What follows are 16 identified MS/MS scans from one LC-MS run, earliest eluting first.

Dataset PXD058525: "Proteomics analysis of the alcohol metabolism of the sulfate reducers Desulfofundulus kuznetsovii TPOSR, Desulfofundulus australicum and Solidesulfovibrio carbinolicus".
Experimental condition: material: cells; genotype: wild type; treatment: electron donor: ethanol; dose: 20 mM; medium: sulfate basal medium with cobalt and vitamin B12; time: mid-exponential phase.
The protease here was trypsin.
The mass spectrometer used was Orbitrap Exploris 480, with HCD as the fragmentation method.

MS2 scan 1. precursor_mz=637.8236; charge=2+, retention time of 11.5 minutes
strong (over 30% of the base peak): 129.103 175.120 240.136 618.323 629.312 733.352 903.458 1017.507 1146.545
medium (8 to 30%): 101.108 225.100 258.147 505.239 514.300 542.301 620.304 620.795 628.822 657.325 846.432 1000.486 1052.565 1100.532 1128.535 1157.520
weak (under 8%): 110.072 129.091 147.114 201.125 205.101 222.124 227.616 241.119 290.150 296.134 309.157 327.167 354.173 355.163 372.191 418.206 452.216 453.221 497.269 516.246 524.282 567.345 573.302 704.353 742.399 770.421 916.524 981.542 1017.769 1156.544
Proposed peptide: KENGIDLSQDR (confidence 0.99)
Elemental formula: C51H87N17O21
Mass error: +5.0 ppm
Share of listed intensity explained: 71%
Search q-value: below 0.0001
From protein: Chaperone protein DnaK (dnaK, A0A4P6HJ80)
Protein positions: 239-249
Labelled peaks: 1017.51 y9+; 1146.55 y10+; 629.31 prec-NH3++; 733.35 y6+; 618.32 y5+; 175.12 y1+; 903.46 y8+; 240.14 b2-H2O+; 628.82 prec-H2O++; 505.24 y4+; 657.33 b6+; 846.43 y7+; 1128.54 y10-H2O+; 1100.53 b10+; 1000.49 y9-NH3+; 101.11 a1+; 258.15 b2+; 514.30 a5+; 542.30 b5+; 372.19 b3+; 241.12 b2-NH3+; 355.16 b3-NH3+; 418.21 y3+; 201.13 internal LS; 290.15 y2+; 524.28 b5-H2O+

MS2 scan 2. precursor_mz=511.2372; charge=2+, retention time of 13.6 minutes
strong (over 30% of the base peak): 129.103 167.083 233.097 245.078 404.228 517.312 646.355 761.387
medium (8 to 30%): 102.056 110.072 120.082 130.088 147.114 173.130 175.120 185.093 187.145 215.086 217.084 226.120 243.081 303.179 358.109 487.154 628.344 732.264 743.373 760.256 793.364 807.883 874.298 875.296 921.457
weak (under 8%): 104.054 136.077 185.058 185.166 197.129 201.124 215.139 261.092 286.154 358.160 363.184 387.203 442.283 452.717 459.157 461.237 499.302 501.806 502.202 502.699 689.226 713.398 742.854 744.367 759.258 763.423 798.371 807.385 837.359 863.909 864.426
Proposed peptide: EMDELTQR (confidence 0.99)
Elemental formula: C40H68N12O17S
Mass error: +5.1 ppm
Share of listed intensity explained: 54%
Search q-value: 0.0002
From protein: Phosphatase (C3Y92_03285, A0A4P6HH58)
Protein positions: 239-246
Labelled peaks: 761.39 y6+; 404.23 y3+; 517.31 y4+; 245.08 internal DE; 646.36 y5+; 233.10 a2+; 175.12 y1+; 358.11 b3-H2O+; 102.06 a1+; 243.08 b2-H2O+; 303.18 y2+; 743.37 y6-H2O+; 628.34 y5-H2O+; 217.08 internal DE-CO; 487.15 b4-H2O+; 187.15 internal LT-CO; 387.20 y3-NH3+; 286.15 y2-NH3+; 104.05 M immonium; 215.14 internal LT; 261.09 b2+; 197.13 internal LT-H2O; 499.30 y4-H2O+; 358.16 internal DEL

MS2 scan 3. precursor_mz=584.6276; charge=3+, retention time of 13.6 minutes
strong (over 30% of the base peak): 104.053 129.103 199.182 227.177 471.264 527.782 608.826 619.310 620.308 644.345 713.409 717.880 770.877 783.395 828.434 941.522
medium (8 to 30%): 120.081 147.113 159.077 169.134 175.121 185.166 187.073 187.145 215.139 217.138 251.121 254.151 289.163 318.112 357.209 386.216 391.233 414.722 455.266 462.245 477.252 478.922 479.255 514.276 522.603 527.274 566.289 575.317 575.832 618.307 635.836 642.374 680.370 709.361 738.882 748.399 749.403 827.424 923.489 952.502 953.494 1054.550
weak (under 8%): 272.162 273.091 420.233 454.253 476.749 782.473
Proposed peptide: DAMFAGEKINRTENR (confidence 0.90)
Elemental formula: C72H118N24O25S
Mass error: +10.8 ppm
Share of listed intensity explained: 30%
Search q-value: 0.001
From protein: Glucose-6-phosphate isomerase (pgi, A0A4P6HNT4)
Protein positions: 77-91
Labelled peaks: 717.88 y12++; 644.35 y11++; 608.83 y10++; 783.40 y13++; 104.05 M immonium; 159.08 a2+; 175.12 y1+; 187.07 b2+; 522.60 y13+++; 318.11 b3+; 635.84 y11-NH3++; 479.26 y12+++ isotope; 478.92 y12+++; 120.08 F immonium; 289.16 y2+; 709.36 y12-NH3++; 251.12 y4-H2O++
Likely interfering peptide: LLLDAKQPNR/2 at m/z 584.35, with 227.18 b2+; 386.22 y3+; 514.28 y4+; 642.37 y5+; 713.41 y6+; 828.43 y7+; 941.52 y8+

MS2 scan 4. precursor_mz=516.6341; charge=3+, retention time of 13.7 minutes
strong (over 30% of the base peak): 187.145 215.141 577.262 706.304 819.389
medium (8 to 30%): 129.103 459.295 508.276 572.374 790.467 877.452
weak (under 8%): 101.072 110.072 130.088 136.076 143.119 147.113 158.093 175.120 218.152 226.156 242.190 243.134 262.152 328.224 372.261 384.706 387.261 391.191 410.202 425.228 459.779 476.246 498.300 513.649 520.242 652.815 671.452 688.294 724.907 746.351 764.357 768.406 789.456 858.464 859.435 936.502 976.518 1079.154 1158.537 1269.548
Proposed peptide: VYREESLVISPKK (confidence 0.90)
Elemental formula: C70H118N18O21
Mass error: +5.5 ppm
Share of listed intensity explained: 19%
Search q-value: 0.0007
From protein: PhoH-like protein (C3Y92_13200, A0A4P6HPU5)
Protein positions: 101-113
Labelled peaks: 129.10 y1-H2O+; 877.45 b7+; 459.30 y4+; 572.37 y5+; 764.36 b6+; 372.26 y3+; 671.45 y6+; 147.11 y1+; 136.08 Y immonium; 976.52 b8+; 724.91 y12++; 859.44 b7-H2O+; 746.35 b6-H2O+; 130.09 y1-NH3+
Likely interfering peptide: TLLEGEESR/2 at m/z 517.27, with 175.12 y1+; 215.14 b2+; 262.15 y2+; 328.22 b3+; 520.24 y4+; 577.26 y5+; 706.30 y6+; 819.39 y7+

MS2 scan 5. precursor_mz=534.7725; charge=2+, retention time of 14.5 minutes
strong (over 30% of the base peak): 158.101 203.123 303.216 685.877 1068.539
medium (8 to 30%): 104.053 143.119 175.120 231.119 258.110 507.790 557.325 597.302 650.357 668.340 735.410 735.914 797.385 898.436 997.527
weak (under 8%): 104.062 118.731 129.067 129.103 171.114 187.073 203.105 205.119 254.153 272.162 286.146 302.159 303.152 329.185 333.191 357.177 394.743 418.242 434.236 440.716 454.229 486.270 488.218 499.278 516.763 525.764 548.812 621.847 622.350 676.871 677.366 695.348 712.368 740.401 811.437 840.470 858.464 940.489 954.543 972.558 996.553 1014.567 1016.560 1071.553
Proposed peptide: GLTEAYTTGR (confidence 0.90)
Elemental formula: C45H73N13O17
Mass error: +5.3 ppm
Share of listed intensity explained: 20%
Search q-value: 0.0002
From protein: DNA gyrase subunit A (gyrA, A0A4P6HF42)
Protein positions: 222-231
Labelled peaks: 1068.54 prec+; 668.34 y6+; 175.12 y1+; 597.30 y5+; 143.12 a2+; 797.39 y7+; 898.44 y8+; 434.24 y4+; 171.11 b2+; 254.15 b3-H2O+; 440.72 y8-H2O++; 333.19 y3+; 454.23 b5-H2O+; 525.76 prec-H2O++; 272.16 b3+

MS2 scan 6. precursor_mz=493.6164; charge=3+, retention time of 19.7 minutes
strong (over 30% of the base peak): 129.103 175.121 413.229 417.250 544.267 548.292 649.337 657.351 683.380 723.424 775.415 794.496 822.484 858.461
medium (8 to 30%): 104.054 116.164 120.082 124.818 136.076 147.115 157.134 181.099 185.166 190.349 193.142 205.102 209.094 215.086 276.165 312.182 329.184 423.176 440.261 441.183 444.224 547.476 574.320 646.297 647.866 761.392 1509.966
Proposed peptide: LADRPLGVIMTHR (confidence 0.99)
Elemental formula: C64H111N21O17S
Mass error: +5.8 ppm
Share of listed intensity explained: 50%
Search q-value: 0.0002
From protein: HlyC/CorC family transporter (C3Y92_02735, A0A4P6HGL3)
Protein positions: 211-223
Labelled peaks: 683.38 y12++; 544.27 y4+; 822.48 b8+; 657.35 y5+; 413.23 y3+; 723.42 b7+; 175.12 y1+; 794.50 a8+; 104.05 M immonium; 157.13 a2+; 647.87 y11++; 312.18 y2+; 329.18 y5++

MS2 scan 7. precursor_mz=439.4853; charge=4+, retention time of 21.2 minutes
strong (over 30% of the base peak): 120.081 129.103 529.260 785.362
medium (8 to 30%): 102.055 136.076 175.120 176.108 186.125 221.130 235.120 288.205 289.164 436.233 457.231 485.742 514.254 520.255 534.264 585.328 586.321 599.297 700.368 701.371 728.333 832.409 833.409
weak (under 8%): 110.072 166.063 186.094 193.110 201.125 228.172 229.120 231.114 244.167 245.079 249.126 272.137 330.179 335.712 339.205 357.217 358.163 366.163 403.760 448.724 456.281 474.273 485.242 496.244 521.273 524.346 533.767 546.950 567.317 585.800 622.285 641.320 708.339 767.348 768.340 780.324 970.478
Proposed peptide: VKLDELSGKGEYFNR (confidence 0.99)
Elemental formula: C78H123N21O25
Mass error: +6.9 ppm
Share of listed intensity explained: 56%
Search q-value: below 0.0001
From protein: Outer membrane protein assembly factor BamA (bamA, A0A4P6HHS7)
Protein positions: 421-435
Labelled peaks: 529.26 y9++; 785.36 y6+; 120.08 F immonium; 485.74 y8++; 599.30 y4+; 436.23 y3+; 289.16 y2+; 585.33 b5+; 136.08 Y immonium; 457.23 y7++; 186.13 internal GK; 102.06 E immonium; 175.12 y1+; 520.26 y9-H2O++; 728.33 y5+; 585.80 y10++; 970.48 y8+; 229.12 internal LD; 228.17 b2+; 272.14 y2-NH3+; 330.18 internal SGKG; 357.22 internal KLD; 567.32 b5-H2O+; 456.28 b4+; 767.35 y6-H2O+; 448.72 y7-NH3++; 358.16 internal LDE; 201.13 internal LS; 641.32 y11-H2O++; 245.08 internal DE; 768.34 y6-NH3+

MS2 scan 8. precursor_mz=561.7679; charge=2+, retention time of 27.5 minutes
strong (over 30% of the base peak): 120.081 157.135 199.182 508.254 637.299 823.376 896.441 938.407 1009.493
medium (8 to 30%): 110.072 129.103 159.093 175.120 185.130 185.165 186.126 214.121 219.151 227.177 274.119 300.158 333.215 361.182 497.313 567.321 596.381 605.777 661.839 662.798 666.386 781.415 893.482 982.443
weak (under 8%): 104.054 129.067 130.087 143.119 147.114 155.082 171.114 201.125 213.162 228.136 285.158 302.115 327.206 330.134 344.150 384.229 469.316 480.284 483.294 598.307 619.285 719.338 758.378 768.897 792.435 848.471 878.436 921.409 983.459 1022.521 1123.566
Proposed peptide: LADWEFADR (confidence 0.99)
Elemental formula: C51H71N13O16
Mass error: +6.3 ppm
Share of listed intensity explained: 35%
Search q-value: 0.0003
From protein: Adenine deaminase (ade, A0A4P6HQV5)
Protein positions: 353-361
Labelled peaks: 938.41 y7+; 637.30 y5+; 823.38 y6+; 157.14 a2+; 508.25 y4+; 120.08 F immonium; 185.13 b2+; 175.12 y1+; 300.16 b3+; 361.18 y3+; 159.09 W immonium; 619.29 y5-H2O+
Likely interfering peptide: IVGGVAVINVGAATETEMKEKK/4 at m/z 561.82, with 147.11 y1+; 213.16 b2+; 327.21 b4+; 497.31 b6+; 596.38 b7+; 792.44 y6+; 893.48 y7+; 1022.52 y8+

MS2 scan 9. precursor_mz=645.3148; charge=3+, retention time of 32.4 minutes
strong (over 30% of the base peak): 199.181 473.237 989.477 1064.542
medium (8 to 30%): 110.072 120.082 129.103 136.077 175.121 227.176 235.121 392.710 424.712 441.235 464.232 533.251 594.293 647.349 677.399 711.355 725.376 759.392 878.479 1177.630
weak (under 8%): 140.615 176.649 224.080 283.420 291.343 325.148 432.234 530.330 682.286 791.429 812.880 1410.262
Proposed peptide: (pyro)-QNVAHLLDDPHFELM(ox)R (confidence 0.90)
Elemental formula: C85H128N24O26S
Mass error: +3.8 ppm
Share of listed intensity explained: 40%
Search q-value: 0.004
From protein: UDP-glucuronate decarboxylase (C3Y92_03565, A0A4P6HMN3)
Protein positions: 43-58
Labelled peaks: 473.24 y7++; 989.48 b9+; 424.71 y6++; 441.24 y7-CH4SO++; 533.25 b5+; 110.07 H immonium; 711.36 y5+; 392.71 y6-CH4SO++; 175.12 y1+; 464.23 y7-H2O++; 120.08 F immonium
Likely interfering peptide: ILGESNFELLR/2 at m/z 645.86, with 227.18 b2+; 530.33 y4+; 677.40 y5+; 878.48 y7+; 1064.54 y9+; 1177.63 y10+

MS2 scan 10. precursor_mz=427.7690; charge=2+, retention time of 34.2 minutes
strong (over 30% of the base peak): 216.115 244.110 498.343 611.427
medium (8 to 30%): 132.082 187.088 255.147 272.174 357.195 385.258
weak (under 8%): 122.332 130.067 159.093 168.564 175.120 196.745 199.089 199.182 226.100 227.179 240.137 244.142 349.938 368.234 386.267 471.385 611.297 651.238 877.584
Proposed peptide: GWLLLPR (confidence 0.99)
Elemental formula: C42H67N11O8
Mass error: +7.1 ppm
Share of listed intensity explained: 83%
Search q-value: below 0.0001
From protein: Rossmann fold nucleotide-binding protein (C3Y92_14410, A0A4P6HMD9)
Protein positions: 150-156
Labelled peaks: 611.43 y5+; 498.34 y4+; 244.11 b2+; 216.12 a2+; 385.26 y3+; 255.15 y2-NH3+; 272.17 y2+; 357.20 b3+; 175.12 y1+; 199.18 internal LL-CO; 227.18 internal LL; 368.23 y3-NH3+; 226.10 b2-H2O+; 159.09 W immonium

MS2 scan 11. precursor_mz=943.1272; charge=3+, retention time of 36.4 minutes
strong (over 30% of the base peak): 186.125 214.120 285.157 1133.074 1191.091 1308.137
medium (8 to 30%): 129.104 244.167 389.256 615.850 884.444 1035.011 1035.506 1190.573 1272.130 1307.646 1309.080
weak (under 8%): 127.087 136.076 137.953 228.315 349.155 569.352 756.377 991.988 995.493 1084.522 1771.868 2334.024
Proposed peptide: NVAYDPVSVDFMSGDERTQVLDTLR (confidence 0.90)
Elemental formula: C121H191N33O43S
Mass error: +3.7 ppm
Share of listed intensity explained: 79%
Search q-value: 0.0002
From protein: Glutaredoxin family protein (C3Y92_15985, A0A4P6HN28)
Protein positions: 27-51
Labelled peaks: 1133.07 y20++; 1308.14 y23++ isotope; 186.13 a2+; 214.12 b2+; 285.16 b3+; 1035.51 y18++ isotope; 1272.13 y22++; 1190.57 y21++; 1307.65 y23++; 884.44 y15++; 1035.01 y18++; 615.85 y10++; 389.26 y3+; 136.08 Y immonium; 1084.52 y19++

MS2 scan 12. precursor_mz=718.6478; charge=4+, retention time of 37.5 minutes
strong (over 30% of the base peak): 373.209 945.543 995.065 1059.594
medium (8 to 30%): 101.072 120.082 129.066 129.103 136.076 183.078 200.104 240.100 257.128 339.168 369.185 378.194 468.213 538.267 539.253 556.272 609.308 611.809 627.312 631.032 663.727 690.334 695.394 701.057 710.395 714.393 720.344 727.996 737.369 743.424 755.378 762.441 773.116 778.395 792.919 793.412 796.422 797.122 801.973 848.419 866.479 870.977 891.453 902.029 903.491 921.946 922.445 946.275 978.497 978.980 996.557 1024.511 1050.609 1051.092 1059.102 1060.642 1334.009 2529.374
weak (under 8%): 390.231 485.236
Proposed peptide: QQVEAAQQVSAETLKELAGKYLLPEK (confidence 0.90)
Elemental formula: C127H211N33O42
Mass error: +8.1 ppm
Share of listed intensity explained: 52%
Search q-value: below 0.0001
From protein: Peptidase M16 (C3Y92_12385, A0A4P6HLB9)
Protein positions: 841-866
Labelled peaks: 945.54 y17++; 373.21 y3+; 995.07 y18++; 101.07 a1+; 240.10 b2-NH3+; 129.10 y1-H2O+; 339.17 b3-NH3+; 627.31 b6+; 1059.10 y19++; 200.10 internal AQ; 714.39 prec-NH3++++; 902.03 y16++; 609.31 b6-H2O+; 538.27 b5-H2O+; 257.13 b2+; 556.27 b5+; 737.37 b7-H2O+; 468.21 b4-NH3+; 762.44 y6+; 539.25 b5-NH3+; 801.97 y14++; 129.07 internal AG; 663.73 y18+++; 136.08 Y immonium; 755.38 b7+; 485.24 b4+

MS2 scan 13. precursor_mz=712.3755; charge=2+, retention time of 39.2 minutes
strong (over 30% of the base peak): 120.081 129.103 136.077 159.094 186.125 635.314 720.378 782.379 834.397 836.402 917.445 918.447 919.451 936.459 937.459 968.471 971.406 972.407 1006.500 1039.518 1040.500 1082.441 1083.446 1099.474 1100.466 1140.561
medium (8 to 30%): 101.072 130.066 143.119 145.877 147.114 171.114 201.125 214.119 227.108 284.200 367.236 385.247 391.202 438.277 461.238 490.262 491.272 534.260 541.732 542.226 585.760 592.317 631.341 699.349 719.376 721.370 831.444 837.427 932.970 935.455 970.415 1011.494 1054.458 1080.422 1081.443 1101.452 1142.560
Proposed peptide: GLLTAWFTGSQSR (confidence 0.99)
Elemental formula: C64H98N18O19
Mass error: +7.6 ppm
Share of listed intensity explained: 33%
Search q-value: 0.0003
From protein: DNA methylase (C3Y92_05970, A0A4V0YQM4)
Protein positions: 430-442
Labelled peaks: 782.38 y7+; 968.47 y8+; 1039.52 y9+; 635.31 y6+; 120.08 F immonium; 159.09 W immonium; 1140.56 y10+; 101.07 Q immonium; 534.26 y5+; 143.12 a2+; 171.11 b2+; 385.25 b4+; 438.28 b5-H2O+; 367.24 b4-H2O+; 284.20 b3+

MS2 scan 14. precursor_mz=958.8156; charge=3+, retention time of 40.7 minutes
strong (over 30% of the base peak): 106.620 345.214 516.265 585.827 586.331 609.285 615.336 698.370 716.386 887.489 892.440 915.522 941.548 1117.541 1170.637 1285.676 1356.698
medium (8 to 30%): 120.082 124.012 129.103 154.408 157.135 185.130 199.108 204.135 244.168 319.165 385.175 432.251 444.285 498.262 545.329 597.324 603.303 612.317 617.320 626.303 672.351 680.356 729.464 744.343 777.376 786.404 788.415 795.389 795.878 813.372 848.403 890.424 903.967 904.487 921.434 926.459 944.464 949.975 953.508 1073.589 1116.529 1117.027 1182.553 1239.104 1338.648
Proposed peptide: IASDEVESLGDTSTLADPSVVNELIDGK (confidence 0.90)
Elemental formula: C121H200N30O50
Mass error: +7.7 ppm
Share of listed intensity explained: 36%
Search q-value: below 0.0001
From protein: Acetyl-coenzyme A synthetase (acs, A0A4P6HJB5)
Protein positions: 628-655
Labelled peaks: 1170.64 y11+; 586.33 y11++ isotope; 1285.68 y12+; 1356.70 y13+; 887.49 y8+; 585.83 y11++; 788.42 y7+; 185.13 b2+; 319.17 y3+; 926.46 b9-H2O+; 744.34 b7+; 944.46 b9+; 545.33 y5+; 244.17 a3+; 813.37 b8-H2O+; 1116.53 b11+; 204.14 y2+; 129.10 y1-H2O+; 432.25 y4+; 157.14 a2+; 1073.59 y10+

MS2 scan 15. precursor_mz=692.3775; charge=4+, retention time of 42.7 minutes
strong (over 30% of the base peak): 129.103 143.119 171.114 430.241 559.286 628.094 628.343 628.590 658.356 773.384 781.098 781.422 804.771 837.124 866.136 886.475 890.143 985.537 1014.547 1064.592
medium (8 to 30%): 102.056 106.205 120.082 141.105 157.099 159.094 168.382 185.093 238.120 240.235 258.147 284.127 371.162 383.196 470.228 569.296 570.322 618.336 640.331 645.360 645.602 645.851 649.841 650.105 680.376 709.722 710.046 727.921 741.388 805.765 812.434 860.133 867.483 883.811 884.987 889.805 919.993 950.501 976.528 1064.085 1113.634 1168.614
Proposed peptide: VASPADVVKMGQELEVKVLDVEPTGR (confidence 0.99)
Elemental formula: C120H204N32O40S
Mass error: +6.3 ppm
Share of listed intensity explained: 72%
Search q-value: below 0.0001
From protein: Polyribonucleotide nucleotidyltransferase (pnp, A0A4V0YQN0)
Protein positions: 665-690
Labelled peaks: 837.12 y23+++; 171.11 b2+; 628.34 y23++++ isotope; 866.14 y24+++; 886.48 y8+; 430.24 y4+; 143.12 a2+; 773.38 y7+; 890.14 y25+++ isotope; 658.36 y6+; 804.77 y22+++; 985.54 y9+; 628.59 y23++++ 2nd isotope; 559.29 y5+; 628.09 y23++++; 781.10 y21+++; 1014.55 y18++; 1064.59 y19++ isotope; 889.81 y25+++; 284.13 internal PAD; 157.10 internal SP-CO; 950.50 y17++; 258.15 b3+; 884.99 y16++; 383.20 internal PADV; 709.72 y19+++; 1064.09 y19++; 185.09 internal SP; 727.92 y13++; 640.33 b7+; 1113.63 y10+; 102.06 E immonium; 867.48 b9+

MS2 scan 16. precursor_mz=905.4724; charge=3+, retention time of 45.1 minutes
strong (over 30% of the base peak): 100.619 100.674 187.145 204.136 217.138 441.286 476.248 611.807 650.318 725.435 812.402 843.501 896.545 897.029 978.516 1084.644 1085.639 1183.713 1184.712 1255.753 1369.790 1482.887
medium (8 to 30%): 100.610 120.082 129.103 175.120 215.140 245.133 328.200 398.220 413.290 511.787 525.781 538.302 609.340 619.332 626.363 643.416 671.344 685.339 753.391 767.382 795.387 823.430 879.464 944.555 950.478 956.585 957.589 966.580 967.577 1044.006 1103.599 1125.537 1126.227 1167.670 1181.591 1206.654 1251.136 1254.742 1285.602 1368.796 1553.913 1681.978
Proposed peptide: TLAETKDLHIDEAADIVNAFVDSVK (confidence 0.90)
Elemental formula: C119H192N30O42
Mass error: +5.3 ppm
Share of listed intensity explained: 14%
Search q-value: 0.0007
From protein: Integration host factor subunit beta (C3Y92_12065, A0A4P6HLN4)
Protein positions: 9-33
Labelled peaks: 812.40 b15++; 187.15 a2+; 978.52 y9+; 626.36 b6-H2O+; 129.10 y1-H2O+; 879.46 y8+; 215.14 b2+; 1206.65 y11+; 120.08 F immonium; 619.33 b11++
Likely interfering peptide: KGAALNAVQIAELLLER/2 at m/z 905.04, with 175.12 y1+; 328.20 b4+; 441.29 b5+; 643.42 y5+; 725.44 b8+; 843.50 y7+; 956.59 y8+; 966.58 b10+; 1084.64 y9+; 1183.71 y10+; 1254.74 y11+; 1368.80 y12+